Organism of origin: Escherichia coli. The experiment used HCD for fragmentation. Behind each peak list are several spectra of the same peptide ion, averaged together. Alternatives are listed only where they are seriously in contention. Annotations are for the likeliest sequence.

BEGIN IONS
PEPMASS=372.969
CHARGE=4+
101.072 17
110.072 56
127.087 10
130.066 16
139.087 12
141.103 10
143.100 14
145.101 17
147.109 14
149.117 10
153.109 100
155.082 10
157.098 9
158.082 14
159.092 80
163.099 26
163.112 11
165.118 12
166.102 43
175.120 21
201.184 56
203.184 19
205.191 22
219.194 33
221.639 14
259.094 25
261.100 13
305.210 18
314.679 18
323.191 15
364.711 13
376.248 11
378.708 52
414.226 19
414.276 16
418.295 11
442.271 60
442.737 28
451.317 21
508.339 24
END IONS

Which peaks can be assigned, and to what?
{"451.317": "y1", "508.339": "y2", "442.271": "b1", "221.639": "b1++", "314.679": "b2++", "378.708": "b3++", "414.226": "b4++", "442.737": "b5++", "414.276": "a1", "127.087": "internal GP-CO", "155.082": "internal GP", "101.072": "Imm-Q", "110.072": "Imm-H", "159.092": "Imm-W", "305.210": "intact tag"}

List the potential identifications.
[iTRAQ8plex]-HWQAGPGK[iTRAQ8plex] (confident, 99%)

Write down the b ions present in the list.
b1, b2, b3, b4 and b5.

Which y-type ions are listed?
y1 and y2.